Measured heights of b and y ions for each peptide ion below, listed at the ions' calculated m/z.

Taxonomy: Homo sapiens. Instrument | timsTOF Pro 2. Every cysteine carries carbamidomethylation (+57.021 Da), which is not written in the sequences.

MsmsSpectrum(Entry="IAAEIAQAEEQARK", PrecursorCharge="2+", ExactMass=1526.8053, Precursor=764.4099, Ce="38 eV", peaks={256.1656: (7, "b3"), 303.2139: (34, "y2"), 374.2510: (19, "y3"), 385.2082: (75, "b4"), 498.2922: (71, "b5"), 502.3096: (32, "y4"), 569.3293: (38, "b6"), 631.3522: (25, "y5"), 697.3879: (39, "b7"), 760.3948: (67, "y6"), 768.4250: (28, "b8"), 831.4319: (19, "y7"), 897.4677: (28, "b9"), 959.4905: (48, "y8"), 1026.5103: (39, "b10"), 1030.5276: (100, "y9"), 1143.6117: (31, "y10"), 1225.6060: (63, "b12"), 1272.6543: (11, "y11"), 1343.6914: (17, "y12"), 1414.7285: (21, "y13")})

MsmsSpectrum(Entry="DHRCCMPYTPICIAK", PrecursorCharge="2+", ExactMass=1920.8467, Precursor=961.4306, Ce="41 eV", peaks={491.2646: (77, "y4"), 701.4015: (100, "y6"), 860.2960: (95, "b6"), 965.5125: (52, "y8"), 1062.5652: (59, "y9"), 1221.4598: (8, "b9")})

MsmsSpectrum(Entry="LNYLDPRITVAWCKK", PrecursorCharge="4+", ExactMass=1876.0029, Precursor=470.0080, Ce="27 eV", peaks={228.1343: (31, "b2"), 275.2078: (27, "y2"), 391.1976: (35, "b3"), 435.2384: (40, "y3"), 619.3086: (3, "b5"), 621.3177: (17, "y4"), 629.8581: (100, "y10^2"), 692.3549: (12, "y5"), 743.9136: (29, "y12^2"), 791.4233: (33, "y6"), 892.4709: (24, "y7"), 985.5466: (21, "b8")})

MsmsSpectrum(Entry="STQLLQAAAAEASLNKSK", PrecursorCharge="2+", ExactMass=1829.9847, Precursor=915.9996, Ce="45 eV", peaks={317.1456: (61, "b3"), 362.2398: (99, "y3"), 430.2296: (66, "b4"), 476.2827: (87, "y4"), 543.3137: (82, "b5"), 589.3668: (15, "y5"), 671.3723: (36, "b6"), 747.4359: (48, "y7"), 813.4465: (33, "b8"), 876.4785: (71, "y8"), 884.4836: (57, "b9"), 947.5156: (63, "y9"), 955.5208: (57, "b10"), 1018.5527: (100, "y10"), 1089.5898: (76, "y11"), 1160.6270: (31, "y12"), 1288.6855: (48, "y13"), 1401.7697: (34, "y14")})

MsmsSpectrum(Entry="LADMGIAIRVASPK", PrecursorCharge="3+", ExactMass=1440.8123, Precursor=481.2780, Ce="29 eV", peaks={331.1976: (54, "y3"), 471.2655: (64, "b9^2"), 477.8084: (86, "y9^2"), 501.3031: (64, "y5"), 506.3191: (87, "y10^2"), 629.3528: (100, "y12^2"), 657.4042: (39, "y6"), 664.8714: (45, "y13^2"), 770.4883: (42, "y7"), 841.5254: (25, "y8"), 954.6095: (53, "y9"), 1011.6309: (46, "y10")})

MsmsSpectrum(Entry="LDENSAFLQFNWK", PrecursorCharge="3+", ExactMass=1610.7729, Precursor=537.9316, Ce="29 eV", peaks={229.1183: (79, "b2"), 418.2267: (100, "y6^2"), 447.2350: (59, "y3"), 472.2038: (42, "b4"), 559.2358: (65, "b5"), 570.7955: (55, "y9^2"), 594.3035: (70, "y4"), 630.2729: (76, "b6"), 722.3621: (53, "y5"), 777.3414: (75, "b7"), 835.4461: (40, "y6"), 890.4254: (7, "b8"), 982.5145: (60, "y7"), 1140.5836: (43, "y9")})

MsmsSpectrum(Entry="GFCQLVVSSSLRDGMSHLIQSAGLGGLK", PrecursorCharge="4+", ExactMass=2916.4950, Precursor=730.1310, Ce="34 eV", peaks={365.1278: (78, "b3"), 374.2398: (44, "y4"), 472.2822: (23, "y10^2"), 544.3453: (40, "y6"), 597.3537: (65, "y12^2"), 606.2704: (47, "b5"), 702.4145: (89, "y8"), 705.3389: (36, "b6"), 706.3900: (100, "y14^2"), 734.9007: (40, "y15^2"), 804.4073: (43, "b7"), 830.4730: (70, "y9"), 927.0067: (42, "y18^2"), 987.9799: (19, "b18^2"), 1056.6411: (34, "y11"), 1057.5548: (46, "y21^2"), 1107.0890: (60, "y22^2"), 1156.6232: (63, "y23^2")})

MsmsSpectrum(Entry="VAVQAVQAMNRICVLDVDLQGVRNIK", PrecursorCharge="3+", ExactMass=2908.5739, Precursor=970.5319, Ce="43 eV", peaks={374.2398: (53, "y3"), 464.2903: (99, "y8^2"), 469.2769: (59, "b5"), 530.3409: (81, "y4"), 568.3453: (76, "b6"), 571.3380: (66, "y10^2"), 584.8164: (19, "b11^2"), 641.3585: (42, "b12^2"), 686.4308: (67, "y6"), 696.4039: (96, "b7"), 767.4410: (49, "b8"), 770.9080: (71, "b14^2"), 884.9635: (98, "b16^2"), 927.5734: (50, "y8"), 992.0112: (60, "b18^2"), 1042.6003: (48, "y9"), 1048.5532: (73, "b19^2"), 1072.0774: (100, "y18^2"), 1107.5959: (81, "y19^2"), 1141.0933: (62, "b21^2"), 1141.6688: (22, "y10"), 1171.6252: (75, "y20^2"), 1221.1594: (78, "y21^2"), 1256.6780: (77, "y22^2"), 1256.6957: (34, "y11"), 1281.7096: (47, "b12"), 1320.7073: (79, "y23^2"), 1369.7798: (40, "y12"), 1382.2415: (15, "b25^2"), 1405.7600: (84, "y25^2")})